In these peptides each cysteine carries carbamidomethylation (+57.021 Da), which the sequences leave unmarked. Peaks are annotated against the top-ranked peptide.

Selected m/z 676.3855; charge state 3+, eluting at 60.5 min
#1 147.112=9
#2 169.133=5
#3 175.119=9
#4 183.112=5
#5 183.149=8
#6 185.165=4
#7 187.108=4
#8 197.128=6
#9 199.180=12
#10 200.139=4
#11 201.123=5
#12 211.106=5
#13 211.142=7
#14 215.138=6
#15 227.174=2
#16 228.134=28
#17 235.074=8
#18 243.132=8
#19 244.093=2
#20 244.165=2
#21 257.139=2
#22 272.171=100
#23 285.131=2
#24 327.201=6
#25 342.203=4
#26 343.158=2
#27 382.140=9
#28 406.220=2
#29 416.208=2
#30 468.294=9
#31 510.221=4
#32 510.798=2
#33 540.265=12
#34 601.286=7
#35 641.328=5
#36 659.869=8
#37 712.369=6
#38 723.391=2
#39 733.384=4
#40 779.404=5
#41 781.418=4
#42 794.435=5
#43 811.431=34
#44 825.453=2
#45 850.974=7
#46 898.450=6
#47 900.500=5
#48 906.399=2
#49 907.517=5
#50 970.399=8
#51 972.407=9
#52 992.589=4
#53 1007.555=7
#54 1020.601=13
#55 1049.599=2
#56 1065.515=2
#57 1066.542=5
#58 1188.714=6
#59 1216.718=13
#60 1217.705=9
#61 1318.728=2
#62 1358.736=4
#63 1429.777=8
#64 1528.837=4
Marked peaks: y1 +R 175.119 | y2 +P 272.171 | y5 +VDD 601.286 | y7 +PI 811.431 | y7(2+) 406.220 | y9 +PV 1007.555 | y11 +PI 1217.705 | y15(2+) 850.974 | y16(2+) +V 900.500 | b2 +LN 228.134 | b3 +V 327.201 | b8 907.517 | b9 +I 1020.601 | b9(2+) 510.798 | b11 +PV 1216.718 | b2-17 211.106 | a2 200.139 | a11 1188.714 | internal PV-28 169.133 | internal PI-28 183.149 | internal PV 197.128 | internal PI 211.142 | internal PIVDD 540.265
Peptide call: LNVAQQRPIPVPIVDDPR [99%]
Calculated monoisotopic mass: 2026.1324 Da; Backbone bonds with an ion: 9 of 17; Protein: Tudor domain-containing protein 7 (A0A7M7R0W4); Protein positions: 251-268; Measured neutral mass: 2026.135 Da

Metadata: This sample is of Nasonia vitripennis origin. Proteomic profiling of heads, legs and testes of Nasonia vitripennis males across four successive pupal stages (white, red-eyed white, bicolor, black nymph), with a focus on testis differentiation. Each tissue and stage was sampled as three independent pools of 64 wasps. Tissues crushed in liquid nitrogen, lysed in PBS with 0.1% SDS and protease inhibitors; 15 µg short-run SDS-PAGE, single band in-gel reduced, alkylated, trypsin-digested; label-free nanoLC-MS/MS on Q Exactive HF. The sample was digested using trypsin. Acquisition was done on Q Exactive HF.